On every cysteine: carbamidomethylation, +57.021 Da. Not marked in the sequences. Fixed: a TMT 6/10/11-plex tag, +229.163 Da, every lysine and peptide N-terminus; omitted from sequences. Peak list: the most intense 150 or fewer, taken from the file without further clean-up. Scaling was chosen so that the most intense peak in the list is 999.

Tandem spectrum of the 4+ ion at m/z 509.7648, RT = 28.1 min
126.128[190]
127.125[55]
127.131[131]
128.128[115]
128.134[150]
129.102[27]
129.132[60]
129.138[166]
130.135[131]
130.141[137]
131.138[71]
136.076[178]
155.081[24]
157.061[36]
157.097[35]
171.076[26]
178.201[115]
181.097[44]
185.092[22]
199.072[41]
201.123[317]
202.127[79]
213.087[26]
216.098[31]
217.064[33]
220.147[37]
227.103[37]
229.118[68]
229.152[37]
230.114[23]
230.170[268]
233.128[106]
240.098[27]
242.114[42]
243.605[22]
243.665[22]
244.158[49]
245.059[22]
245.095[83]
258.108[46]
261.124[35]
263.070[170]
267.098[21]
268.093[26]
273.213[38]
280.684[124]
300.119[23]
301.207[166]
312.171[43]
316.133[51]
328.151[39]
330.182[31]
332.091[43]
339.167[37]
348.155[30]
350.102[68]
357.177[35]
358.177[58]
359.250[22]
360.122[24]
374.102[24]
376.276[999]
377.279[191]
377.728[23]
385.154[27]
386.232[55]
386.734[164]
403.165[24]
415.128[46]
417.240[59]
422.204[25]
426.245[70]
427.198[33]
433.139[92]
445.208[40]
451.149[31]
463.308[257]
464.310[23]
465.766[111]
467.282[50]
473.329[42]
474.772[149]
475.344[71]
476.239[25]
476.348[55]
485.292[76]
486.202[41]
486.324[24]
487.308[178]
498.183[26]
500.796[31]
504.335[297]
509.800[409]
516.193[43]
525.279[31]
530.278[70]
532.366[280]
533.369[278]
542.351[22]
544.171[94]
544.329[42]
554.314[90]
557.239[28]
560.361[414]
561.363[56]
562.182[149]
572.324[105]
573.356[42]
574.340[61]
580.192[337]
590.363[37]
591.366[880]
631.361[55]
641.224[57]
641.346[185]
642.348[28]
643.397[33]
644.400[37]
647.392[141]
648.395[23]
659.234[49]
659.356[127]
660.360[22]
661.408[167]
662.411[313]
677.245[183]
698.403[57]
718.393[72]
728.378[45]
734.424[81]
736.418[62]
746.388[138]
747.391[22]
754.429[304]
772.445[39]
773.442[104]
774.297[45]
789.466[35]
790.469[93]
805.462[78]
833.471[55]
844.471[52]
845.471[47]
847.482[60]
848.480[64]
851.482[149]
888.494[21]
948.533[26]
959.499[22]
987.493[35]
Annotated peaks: 376.276 [y(1) +K], 463.308 [y(2) +S], 560.361 [y(3) +P], 280.684 [y(3)^2+], 647.392 [y(4) +S], 734.424 [y(5) +S], 805.462 [y(6) +A], 525.279 [y(8)^2+ +PM[Oxidation]], 301.207 [b(1) +A], 485.292 [b(3) +PS], 572.324 [b(4) +S], 659.356 [b(5) +S], 746.388 [b(6) +S], 987.493 [b(9) +PGS], 359.250 [y(1)-NH3], 542.351 [y(3)-H2O], 888.494 [y(7)-CH4SO], 467.282 [b(3)-H2O], 554.314 [b(4)-H2O], 641.346 [b(5)-H2O], 728.378 [b(6)-H2O], 273.213 [a(1)], 544.329 [a(4)], 631.361 [a(5)], 718.393 [a(6)], 959.499 [a(9)], 242.114 [internal SPG], 316.133 [internal PM[Oxidation]A], 339.167 [internal PGSP], 403.165 [internal SPM[Oxidation]A], 486.202 [internal PGSPM[Oxidation]], 557.239 [internal PGSPM[Oxidation]A], 230.170 [tag ion], 126.128 [tag reporter], 127.125 [tag reporter], 127.131 [tag reporter], 128.128 [tag reporter], 128.134 [tag reporter], 129.132 [tag reporter], 129.138 [tag reporter], 130.135 [tag reporter], 130.141 [tag reporter], 131.138 [tag reporter], 377.279 [y(1) 13C], 464.310 [y(2) 13C], 561.363 [y(3) 13C], 642.348 [b(5)-H2O 13C], 648.395 [y(4) 13C], 660.360 [b(5) 13C], 747.391 [b(6) 13C]
First choice: APSSSSPGSPM[Oxidation]ASSPSK 99%
Formula: C79[13C]8H144N20[15N]2O31S; Theoretical neutral mass: 2035.0298 Da; Error: +0.2 ppm; Share of listed intensity explained: 39%; Backbone bonds with an ion: 12 of 16; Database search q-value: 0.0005; Protein's organism: Mus musculus; Precursor neutral mass: 2035.030 Da

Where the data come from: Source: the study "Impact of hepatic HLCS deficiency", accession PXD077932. Sample source (organism): Mus musculus. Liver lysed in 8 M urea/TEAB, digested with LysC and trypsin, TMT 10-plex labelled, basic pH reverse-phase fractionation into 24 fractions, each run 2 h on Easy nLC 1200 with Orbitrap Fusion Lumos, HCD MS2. Sample details: run type: fraction series; material: liver; genotype: Hlcs floxed; time: 24 h fasted; tmt mix: eGFP-injected control and iCre-injected Hlcs liver knockout; fraction: 14. Peptides were produced with trypsin as the protease. Acquired on Orbitrap Fusion Lumos with HCD.